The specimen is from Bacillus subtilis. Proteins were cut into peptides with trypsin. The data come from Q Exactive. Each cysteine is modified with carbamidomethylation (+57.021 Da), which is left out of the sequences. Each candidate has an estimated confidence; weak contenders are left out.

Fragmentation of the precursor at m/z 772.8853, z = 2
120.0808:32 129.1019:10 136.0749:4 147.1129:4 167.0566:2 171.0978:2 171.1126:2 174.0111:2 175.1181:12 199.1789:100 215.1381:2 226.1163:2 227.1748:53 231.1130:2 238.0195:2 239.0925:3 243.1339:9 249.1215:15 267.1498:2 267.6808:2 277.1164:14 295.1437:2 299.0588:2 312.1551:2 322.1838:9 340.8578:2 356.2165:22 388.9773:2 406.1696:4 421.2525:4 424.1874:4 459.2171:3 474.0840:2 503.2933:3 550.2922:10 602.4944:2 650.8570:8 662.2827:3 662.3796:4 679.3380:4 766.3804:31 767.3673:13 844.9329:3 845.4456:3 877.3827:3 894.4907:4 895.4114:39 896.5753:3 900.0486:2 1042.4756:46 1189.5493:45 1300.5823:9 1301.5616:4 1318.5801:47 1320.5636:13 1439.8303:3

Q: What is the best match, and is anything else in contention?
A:
* LIEFFESEEVFR (confidence 0.99)

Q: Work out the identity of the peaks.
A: 175.12 is y1 | 322.18 is y2 | 421.25 is y3 | 550.29 is y4 | 679.34 is y5 | 766.38 is y6 | 895.41 is y7 | 1042.48 is y8 | 1189.55 is y9 | 1318.58 is y10 | 227.17 is b2 | 356.22 is b3 | 503.29 is b4 | 1300.58 is y10-18 | 1301.56 is y10-17 | 199.18 is a2 | 215.14 is internal IE-28 | 243.13 is internal IE | 249.12 is internal EF-28 | 267.15 is internal FF-28 | 277.12 is internal EF | 295.14 is internal FF | 424.19 is internal EFF | 120.08 is immonium F

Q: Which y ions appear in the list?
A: y1, y2, y3, y4, y5, y6, y7, y8, y9 and y10.